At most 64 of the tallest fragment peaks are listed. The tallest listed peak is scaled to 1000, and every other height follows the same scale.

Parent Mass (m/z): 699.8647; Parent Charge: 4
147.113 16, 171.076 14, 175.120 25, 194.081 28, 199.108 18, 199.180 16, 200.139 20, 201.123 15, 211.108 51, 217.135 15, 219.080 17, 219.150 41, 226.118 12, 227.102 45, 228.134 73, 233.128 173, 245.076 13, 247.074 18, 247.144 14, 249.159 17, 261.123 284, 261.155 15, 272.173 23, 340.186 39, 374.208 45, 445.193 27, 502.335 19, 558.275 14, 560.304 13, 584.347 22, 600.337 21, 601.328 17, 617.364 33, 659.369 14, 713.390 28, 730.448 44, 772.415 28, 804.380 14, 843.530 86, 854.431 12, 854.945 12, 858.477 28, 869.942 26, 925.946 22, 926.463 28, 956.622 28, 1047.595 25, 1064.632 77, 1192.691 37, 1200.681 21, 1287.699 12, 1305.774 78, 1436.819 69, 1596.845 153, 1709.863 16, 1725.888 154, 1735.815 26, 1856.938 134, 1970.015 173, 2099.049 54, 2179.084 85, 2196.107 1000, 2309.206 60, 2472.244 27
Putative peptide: VQPYIPELMEC(+57.02)MLQPLRNPSKPR (very strong)
Calculated monoisotopic mass: 2795.4285 Da; Mass error: +0.4 ppm; Bonds covered: 16 of 22; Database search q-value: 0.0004; Precursor neutral mass: 2795.430 Da; Residues whose order the peaks leave open: V1-Q2, P6-E7, P15-R17, P19-K21
Peak annotations:
147.113 16 (?), 171.076 14 (?), 175.120 25 (y1), 194.081 28 (?), 199.108 18 (internal-PE-CO), 199.180 16 (?), 200.139 20 (a2), 201.123 15 (?), 211.108 51 (b2-NH3), 217.135 15 (?), 219.080 17 (?), 219.150 41 (?), 226.118 12 (internal-QP), 227.102 45 (internal-PE), 228.134 73 (b2), 233.128 173 (internal-PY-CO), 245.076 13 (?), 247.074 18 (?), 247.144 14 (?), 249.159 17 (?), 261.123 284 (internal-PY), 261.155 15 (?), 272.173 23 (y2), 340.186 39 (internal-IPE), 374.208 45 (internal-PYI), 445.193 27 (?), 502.335 19 (?), 558.275 14 (?), 560.304 13 (?), 584.347 22 (y5), 600.337 21 (?), 601.328 17 (?), 617.364 33 (?), 659.369 14 (?), 713.390 28 (internal-PYIPEL), 730.448 44 (?), 772.415 28 (?), 804.380 14 (?), 843.530 86 (?), 854.431 12 (?), 854.945 12 (?), 858.477 28 (?), 869.942 26 (?), 925.946 22 (?), 926.463 28 (?), 956.622 28 (?), 1047.595 25 (?), 1064.632 77 (y9), 1192.691 37 (y10), 1200.681 21 (?), 1287.699 12 (?), 1305.774 78 (y11), 1436.819 69 (y12), 1596.845 153 (y13), 1709.863 16 (?), 1725.888 154 (y14), 1735.815 26 (?), 1856.938 134 (y15), 1970.015 173 (y16), 2099.049 54 (b17), 2179.084 85 (y18-NH3), 2196.107 1000 (y18), 2309.206 60 (y19), 2472.244 27 (y20)

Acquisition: The specimen is from Cricetulus griseus. Sample details: strain: CHO cells; material: cells; extract: membrane fraction. For digestion, trypsin was used. Tandem mass spectra were obtained on Q Exactive HF. Note that fragments of known charge are reported as if singly charged.